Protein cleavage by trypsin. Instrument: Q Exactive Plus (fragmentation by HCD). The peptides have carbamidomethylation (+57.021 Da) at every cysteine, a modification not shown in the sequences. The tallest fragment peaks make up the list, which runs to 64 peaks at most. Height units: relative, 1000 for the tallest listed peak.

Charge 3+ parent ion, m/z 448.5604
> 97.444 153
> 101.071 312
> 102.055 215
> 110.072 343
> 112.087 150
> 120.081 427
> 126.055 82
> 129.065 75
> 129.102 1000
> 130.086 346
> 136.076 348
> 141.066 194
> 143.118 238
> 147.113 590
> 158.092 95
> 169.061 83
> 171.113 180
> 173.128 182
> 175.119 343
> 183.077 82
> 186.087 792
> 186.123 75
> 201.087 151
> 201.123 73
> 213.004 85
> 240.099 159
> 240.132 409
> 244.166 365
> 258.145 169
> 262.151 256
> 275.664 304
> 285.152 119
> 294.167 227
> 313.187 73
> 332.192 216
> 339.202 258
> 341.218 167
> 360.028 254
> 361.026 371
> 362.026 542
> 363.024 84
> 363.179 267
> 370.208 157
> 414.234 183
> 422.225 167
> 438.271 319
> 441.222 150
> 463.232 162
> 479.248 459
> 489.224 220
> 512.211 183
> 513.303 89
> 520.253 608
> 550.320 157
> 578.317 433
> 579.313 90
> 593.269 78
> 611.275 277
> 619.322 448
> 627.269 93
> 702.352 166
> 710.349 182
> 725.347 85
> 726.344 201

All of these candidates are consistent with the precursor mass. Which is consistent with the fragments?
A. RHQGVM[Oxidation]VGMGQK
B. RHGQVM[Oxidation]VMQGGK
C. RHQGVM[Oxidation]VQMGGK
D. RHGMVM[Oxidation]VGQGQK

A
Matching b and y ions: 12 for A, 9 for B, 10 for C and 3 for D.

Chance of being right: 99%
Matched peaks: [(147.113, "y1+"), (332.192, "y3+"), (463.232, "y4+"), (520.253, "y5+"), (619.322, "y6+"), (294.167, "b2+"), (422.225, "b3+"), (479.248, "b4+"), (578.317, "b5+"), (725.347, "b6+"), (363.179, "b6++"), (441.222, "b8++"), (129.102, "y1-H2O+"), (130.086, "y1-NH3+"), (258.145, "y2-NH3+"), (550.320, "a5+"), (101.071, "imm(Q)"), (110.072, "imm(H)"), (112.087, "imm(R-NH3)")]